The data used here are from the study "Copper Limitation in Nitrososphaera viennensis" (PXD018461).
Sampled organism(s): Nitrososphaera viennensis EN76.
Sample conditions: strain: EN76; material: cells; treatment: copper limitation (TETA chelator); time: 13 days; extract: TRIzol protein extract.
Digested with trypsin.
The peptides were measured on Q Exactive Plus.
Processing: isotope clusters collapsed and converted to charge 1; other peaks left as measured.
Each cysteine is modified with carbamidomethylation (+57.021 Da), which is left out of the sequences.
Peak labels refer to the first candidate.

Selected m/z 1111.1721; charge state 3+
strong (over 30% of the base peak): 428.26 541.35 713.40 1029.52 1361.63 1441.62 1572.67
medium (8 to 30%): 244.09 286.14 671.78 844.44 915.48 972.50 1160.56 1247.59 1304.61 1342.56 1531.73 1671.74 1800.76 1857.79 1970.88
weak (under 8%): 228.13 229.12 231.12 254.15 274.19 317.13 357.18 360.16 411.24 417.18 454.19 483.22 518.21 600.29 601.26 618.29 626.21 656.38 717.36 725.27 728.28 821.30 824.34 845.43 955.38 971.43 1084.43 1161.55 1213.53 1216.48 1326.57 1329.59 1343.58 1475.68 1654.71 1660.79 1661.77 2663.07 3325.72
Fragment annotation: internal-LN (228.13); internal-EV (229.12); internal-VM (231.12); b3 (244.09); internal-PGV (254.15); y2 (274.19); internal-VEG (286.14); internal-MGGA (317.13); b4 (357.18); internal-EVM (360.16); y4-NH3 (411.24); internal-MVEG (417.18); y4 (428.26); b5-NH3 (454.19); y5 (541.35); b6-NH3 (601.26); b6 (618.29); y6 (656.38); b12++ (671.78); y7 (713.40); b7 (717.36); y8 (844.44); y9 (915.48); y10 (972.50); y11 (1029.52); y12 (1160.56); y13 (1247.59); y14 (1304.61); b12 (1342.56); y15 (1361.63); b13 (1441.62); y17 (1531.73); b14 (1572.67); b15-NH3 (1654.71); y18 (1660.79); b15 (1671.74); b16 (1800.76); b17 (1857.79); b18 (1970.88)
Candidate peptides:
1) DGALNFVDEHDEVMVEGIGGSMGGAMGDIPGVR (confident)
PTMs: none | Precursor error: -0.3 ppm | Share of listed intensity explained: 93% | Source protein: Small ribosomal subunit protein uS12 (rps12p, A0A060HJX7) | Taxon: Nitrososphaera viennensis | Order taken from the database: D1-A3, N5-F6, D8-E12, P30-G31, V32-R33